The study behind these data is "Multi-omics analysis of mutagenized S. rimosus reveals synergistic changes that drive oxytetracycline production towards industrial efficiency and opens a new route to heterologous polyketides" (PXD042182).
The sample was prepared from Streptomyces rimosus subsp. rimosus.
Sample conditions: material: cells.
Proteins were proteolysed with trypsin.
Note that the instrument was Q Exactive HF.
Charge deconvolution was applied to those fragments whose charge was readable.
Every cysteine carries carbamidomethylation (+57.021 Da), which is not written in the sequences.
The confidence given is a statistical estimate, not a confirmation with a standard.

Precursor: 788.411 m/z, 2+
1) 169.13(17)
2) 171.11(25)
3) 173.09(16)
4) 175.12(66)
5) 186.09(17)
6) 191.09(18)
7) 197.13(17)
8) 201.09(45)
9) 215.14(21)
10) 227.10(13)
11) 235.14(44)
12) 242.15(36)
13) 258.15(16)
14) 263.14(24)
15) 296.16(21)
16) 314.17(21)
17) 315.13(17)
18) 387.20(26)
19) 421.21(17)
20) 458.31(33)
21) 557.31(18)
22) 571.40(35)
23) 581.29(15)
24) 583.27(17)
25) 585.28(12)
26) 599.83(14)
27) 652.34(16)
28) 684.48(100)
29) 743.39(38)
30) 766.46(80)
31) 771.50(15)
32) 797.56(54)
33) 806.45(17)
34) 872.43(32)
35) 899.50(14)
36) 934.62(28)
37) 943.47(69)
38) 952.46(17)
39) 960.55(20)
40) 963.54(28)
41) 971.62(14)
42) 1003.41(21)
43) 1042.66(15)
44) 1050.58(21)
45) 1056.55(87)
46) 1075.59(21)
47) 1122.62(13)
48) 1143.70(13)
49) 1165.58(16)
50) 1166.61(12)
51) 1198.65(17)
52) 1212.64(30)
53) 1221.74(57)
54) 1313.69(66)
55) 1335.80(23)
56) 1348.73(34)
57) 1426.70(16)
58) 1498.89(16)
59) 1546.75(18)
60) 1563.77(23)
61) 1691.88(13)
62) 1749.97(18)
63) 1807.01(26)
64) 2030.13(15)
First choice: YVTGVLAEWGLPDR
Est. probability: 99%
Close rivals: n/a
PTMs: none
Chemical formula: C73H110N18O21
Monoisotopic mass: 1574.8093 Da
Backbone bonds with an ion: 10 of 13
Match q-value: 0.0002
Neutral mass: 1574.807 Da
Residues the ladder does not order: Y1-V2, G10-L11, P12-D13
Annotated peaks: 175.12 y1 | 235.14 a2 | 258.15 int. VTG | 263.14 b2 | 296.16 int. LAE-H2O | 314.17 int. LAE | 387.20 y3 | 421.21 b4 | 557.31 y5 | 743.39 y6 | 872.43 y7 | 943.47 y8 | 1056.55 y9 | 1212.64 y11 | 1313.69 y12